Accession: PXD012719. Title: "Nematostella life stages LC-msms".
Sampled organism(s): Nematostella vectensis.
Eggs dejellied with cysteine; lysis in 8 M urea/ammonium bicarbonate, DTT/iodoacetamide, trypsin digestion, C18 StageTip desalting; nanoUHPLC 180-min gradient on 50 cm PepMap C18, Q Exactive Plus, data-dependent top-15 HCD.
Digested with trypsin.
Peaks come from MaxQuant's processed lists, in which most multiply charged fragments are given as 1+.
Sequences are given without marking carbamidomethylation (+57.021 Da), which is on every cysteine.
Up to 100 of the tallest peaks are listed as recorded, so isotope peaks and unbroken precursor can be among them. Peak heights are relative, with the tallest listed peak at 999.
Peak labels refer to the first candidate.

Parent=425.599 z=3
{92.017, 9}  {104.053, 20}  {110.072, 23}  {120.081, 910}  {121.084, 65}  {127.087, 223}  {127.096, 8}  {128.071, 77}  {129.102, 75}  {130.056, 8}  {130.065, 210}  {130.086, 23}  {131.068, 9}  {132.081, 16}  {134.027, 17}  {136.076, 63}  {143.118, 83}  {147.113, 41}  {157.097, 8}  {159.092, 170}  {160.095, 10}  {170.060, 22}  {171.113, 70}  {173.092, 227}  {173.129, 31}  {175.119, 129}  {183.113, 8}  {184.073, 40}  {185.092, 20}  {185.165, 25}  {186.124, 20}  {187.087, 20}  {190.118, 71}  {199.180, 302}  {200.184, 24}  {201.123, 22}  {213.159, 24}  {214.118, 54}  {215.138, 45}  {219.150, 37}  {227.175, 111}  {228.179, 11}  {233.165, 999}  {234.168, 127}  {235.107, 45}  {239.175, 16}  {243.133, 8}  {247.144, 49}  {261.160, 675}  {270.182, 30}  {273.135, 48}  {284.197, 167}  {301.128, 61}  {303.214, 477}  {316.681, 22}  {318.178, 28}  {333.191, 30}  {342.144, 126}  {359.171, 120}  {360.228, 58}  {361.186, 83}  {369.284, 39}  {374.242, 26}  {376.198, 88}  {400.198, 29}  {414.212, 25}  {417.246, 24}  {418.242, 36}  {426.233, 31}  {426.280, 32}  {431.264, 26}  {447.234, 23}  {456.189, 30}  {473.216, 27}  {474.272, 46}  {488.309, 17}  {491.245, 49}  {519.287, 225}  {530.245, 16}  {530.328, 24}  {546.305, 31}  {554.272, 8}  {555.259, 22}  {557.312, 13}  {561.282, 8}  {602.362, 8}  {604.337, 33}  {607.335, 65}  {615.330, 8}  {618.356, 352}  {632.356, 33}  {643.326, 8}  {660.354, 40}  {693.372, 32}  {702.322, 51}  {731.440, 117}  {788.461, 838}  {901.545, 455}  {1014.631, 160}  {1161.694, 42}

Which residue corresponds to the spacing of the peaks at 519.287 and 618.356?
gap=99.069; residue=valine (V); residue mass=99.068

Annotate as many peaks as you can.
175.119 y1 +R; 303.214 y2 +K; 418.242 y3 +D; 519.287 y4 +T; 618.356 y5 +V; 731.440 y6 +L; 788.461 y7 +G; 901.545 y8 +L; 1014.631 y9 +L; 1161.694 y10 +F; 261.160 b2 +LF; 374.242 b3 +L; 233.165 a2; 143.118 int LG-CO; 171.113 int LG; 173.129 int VT-CO; 183.113 int VT-H2O; 185.165 int LV-CO; 199.180 int LL-CO; 201.123 int VT; 213.159 int LV; 227.175 int LL; 270.182 int GLV; 284.197 int LLG; 431.264 int FLLG; 120.081 imm(F); 121.084 imm(F) isotope; 200.184 int LL-CO isotope; 228.179 int LL isotope; 234.168 a2 isotope

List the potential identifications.
1) LFLLGLVTDKR (very high, 99%)

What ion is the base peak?
m/z 233.165: a2, the first 2 residues (LF), charge 1+, minus CO.

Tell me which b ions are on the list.
b2 and b3.

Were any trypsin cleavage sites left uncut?
1 missed: after K10.